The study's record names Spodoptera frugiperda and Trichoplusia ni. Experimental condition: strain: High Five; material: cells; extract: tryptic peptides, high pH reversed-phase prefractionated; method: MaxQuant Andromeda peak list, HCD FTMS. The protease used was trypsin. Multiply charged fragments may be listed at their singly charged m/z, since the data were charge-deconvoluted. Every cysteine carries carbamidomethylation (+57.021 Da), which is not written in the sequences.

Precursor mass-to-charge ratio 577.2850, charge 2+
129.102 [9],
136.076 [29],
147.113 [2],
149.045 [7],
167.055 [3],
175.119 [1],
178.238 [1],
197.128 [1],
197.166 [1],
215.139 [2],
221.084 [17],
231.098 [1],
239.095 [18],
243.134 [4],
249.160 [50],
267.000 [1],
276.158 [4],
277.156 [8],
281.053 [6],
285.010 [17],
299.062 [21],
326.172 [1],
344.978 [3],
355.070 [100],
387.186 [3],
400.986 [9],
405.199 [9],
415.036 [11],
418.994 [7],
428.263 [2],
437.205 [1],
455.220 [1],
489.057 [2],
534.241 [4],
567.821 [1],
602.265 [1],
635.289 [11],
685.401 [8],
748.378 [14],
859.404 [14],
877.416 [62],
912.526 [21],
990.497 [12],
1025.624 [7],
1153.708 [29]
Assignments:
  877.416 y7
  249.160 a2
  136.076 imm Y
  748.378 y6
  859.404 y7-H2O
  990.497 y8
  635.289 y5
  129.102 y1-H2O
  405.199 y3
  277.156 b2
  276.158 y2
  534.241 y4
  243.134 int(IE)
  387.186 y3-H2O
  215.139 int(LT)
  147.113 y1
  231.098 int(TE)
  197.128 int(LT-H2O)
Possible identities:
- YIELTEEEK, 99%
PTMs: none | Error: +0.4 ppm | Bonds covered: 8 of 8 | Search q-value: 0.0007 | Observed mass: 1152.555 Da | Order not fixed by the main ion series: none